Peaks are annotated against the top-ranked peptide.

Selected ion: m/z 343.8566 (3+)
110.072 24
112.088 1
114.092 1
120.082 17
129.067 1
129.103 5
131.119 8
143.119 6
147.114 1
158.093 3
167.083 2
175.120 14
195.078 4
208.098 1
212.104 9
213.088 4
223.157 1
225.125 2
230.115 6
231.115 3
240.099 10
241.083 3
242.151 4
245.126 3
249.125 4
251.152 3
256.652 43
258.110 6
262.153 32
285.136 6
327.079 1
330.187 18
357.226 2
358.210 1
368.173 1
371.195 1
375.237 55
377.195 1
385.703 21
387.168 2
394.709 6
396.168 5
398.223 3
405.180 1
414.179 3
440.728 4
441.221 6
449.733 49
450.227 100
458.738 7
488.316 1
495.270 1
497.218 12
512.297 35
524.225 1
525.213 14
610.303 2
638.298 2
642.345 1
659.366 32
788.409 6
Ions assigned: y_1 +R (175.120), y_2 +S (262.153), y_3 +L (375.237), y_4 +H (512.297), y_4^2 (256.652), y_5 +F (659.366), y_5^2 (330.187), y_6 +E (788.409), y_6^2 (394.709), y_7^2 +Q (458.738), b_2 +IQ (242.151), b_3 +E (371.195), y_1-NH3 (158.093), y_2-NH3 (245.126), y_3-H2O (357.226), y_3-NH3 (358.210), y_4-NH3 (495.270), y_5-NH3 (642.345), y_6-H2O^2 (385.703), y_7-H2O^2 (449.733), y_7-NH3^2 (450.227), b_2-NH3 (225.125), b_5-NH3 (638.298), int(HL-CO) (223.157), int(QE-CO) (230.115), int(QE-H2O) (240.099), int(HL) (251.152), int(QE) (258.110), int(FH) (285.136), int(QEF-H2O) (387.168), int(EFH-H2O) (396.168), int(FHL) (398.223), int(QEF) (405.180), int(EFH) (414.179), Imm-H (110.072), Imm-R-NH3 (112.088), Imm-F (120.082)
Peptide matches:
* IQEFHLSR: secure, 99%
Error: +7.4 ppm
Protein match: Flap endonuclease 1 (FEN1, P39748)
Protein positions: 204-211
Organism: Homo sapiens
Neutral mass: 1028.548 Da

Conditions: The sample is from Homo sapiens. Fragment ions were generated by HCD.